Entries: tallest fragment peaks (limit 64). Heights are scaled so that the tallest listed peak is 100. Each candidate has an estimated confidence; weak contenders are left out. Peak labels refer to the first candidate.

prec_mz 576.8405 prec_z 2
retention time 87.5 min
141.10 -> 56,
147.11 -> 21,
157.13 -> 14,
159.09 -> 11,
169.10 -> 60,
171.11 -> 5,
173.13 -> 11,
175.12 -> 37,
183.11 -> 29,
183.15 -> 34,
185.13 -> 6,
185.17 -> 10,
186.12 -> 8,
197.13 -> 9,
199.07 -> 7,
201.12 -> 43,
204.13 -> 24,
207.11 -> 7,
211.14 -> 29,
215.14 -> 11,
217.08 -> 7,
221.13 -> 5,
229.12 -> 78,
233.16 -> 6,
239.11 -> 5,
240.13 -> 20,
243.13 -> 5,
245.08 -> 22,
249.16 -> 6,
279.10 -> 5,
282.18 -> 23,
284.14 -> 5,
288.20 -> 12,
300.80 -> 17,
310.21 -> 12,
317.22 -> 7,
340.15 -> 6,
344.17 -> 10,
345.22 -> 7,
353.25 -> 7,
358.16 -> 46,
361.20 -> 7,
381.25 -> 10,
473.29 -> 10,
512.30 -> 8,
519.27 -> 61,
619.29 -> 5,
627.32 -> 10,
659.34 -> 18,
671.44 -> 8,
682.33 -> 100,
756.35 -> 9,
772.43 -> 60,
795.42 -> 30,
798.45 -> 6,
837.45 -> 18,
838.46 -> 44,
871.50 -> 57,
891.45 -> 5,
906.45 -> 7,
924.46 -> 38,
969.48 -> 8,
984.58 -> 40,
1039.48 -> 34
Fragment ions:
175.12 → y1
288.20 → y2
345.22 → y3
473.29 → y4
659.34 → y5
772.43 → y6
871.50 → y7
984.58 → y8
169.10 → b2
282.18 → b3
381.25 → b4
141.10 → a2
353.25 → a4
310.21 → internal PLV
Top hit: APLVLE[Carbamidomethyl]QGLR (confidence 90%)
Modified residues: carbamidomethylation on E6
Chemical formula: C51H89N15O15
Matched intensity: 31%
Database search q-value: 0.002
Protein: Hydroxymethylglutaryl-CoA synthase, mitochondrial (Hmgcs2, P22791)
Residues: 222-231
Organism: Rattus norvegicus

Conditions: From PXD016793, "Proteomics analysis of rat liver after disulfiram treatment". Sample organism: Rattus norvegicus. Recorded for this sample: strain: Sprague-Dawley; material: liver; treatment: disulfiram; dose: 100 mg/kg body weight; medium: standard diet; time: 12 weeks. The proteins had been digested by trypsin. Spectra from Q Exactive, fragmentation method HCD.